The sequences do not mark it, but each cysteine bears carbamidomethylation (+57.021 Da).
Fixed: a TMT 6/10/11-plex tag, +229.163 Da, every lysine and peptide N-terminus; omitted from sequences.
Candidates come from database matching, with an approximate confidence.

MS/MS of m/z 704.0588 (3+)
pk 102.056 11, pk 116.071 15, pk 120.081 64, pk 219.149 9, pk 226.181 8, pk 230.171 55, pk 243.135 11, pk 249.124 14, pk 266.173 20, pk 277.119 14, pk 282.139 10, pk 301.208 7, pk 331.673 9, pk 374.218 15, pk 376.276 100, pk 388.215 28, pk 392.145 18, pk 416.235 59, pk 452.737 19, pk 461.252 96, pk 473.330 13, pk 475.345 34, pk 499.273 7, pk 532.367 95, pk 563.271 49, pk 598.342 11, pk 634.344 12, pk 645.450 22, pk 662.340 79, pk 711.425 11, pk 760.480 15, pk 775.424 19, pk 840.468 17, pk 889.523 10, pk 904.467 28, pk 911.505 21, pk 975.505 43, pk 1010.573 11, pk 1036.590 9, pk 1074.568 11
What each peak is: 376.28 y1 +K, 475.35 y2 +V, 532.37 y3 +G, 645.45 y4 +L, 760.48 y5 +D, 889.52 y6 +E, 1036.59 y7 +F, 301.21 b1 +A, 416.24 b2 +D, 563.27 b3 +M[Oxidation], 662.34 b4 +V, 775.42 b5 +I, 904.47 b6 +E, 975.51 b7 +A, 1074.57 b8 +V, 499.27 b3-CH4SO, 598.34 b4-CH4SO, 711.43 b5-CH4SO, 840.47 b6-CH4SO, 911.51 b7-CH4SO, 1010.57 b8-CH4SO, 634.34 a4, 243.14 internal IE, 249.12 internal FE-CO, 277.12 internal FE, 392.15 internal FED, 102.06 imm E, 120.08 imm F, 230.17 cleaved tag
Ranked matches: {"ADM[Oxidation]VIEAVFEDLGVK": 0.99}
Precursor mass error: +5.3 ppm; Share of listed intensity explained: 78%; Bonds covered: 14 of 14; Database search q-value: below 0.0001; Protein match: Trifunctional enzyme subunit alpha, mitochondrial (Hadha, Q8BMS1); Position in protein: 441-455; Organism: Mus musculus; Measured neutral mass: 2109.155 Da

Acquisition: The biological source of the sample is Mus musculus. Protein digestion was performed with trypsin. Instrument of acquisition: Q Exactive HF.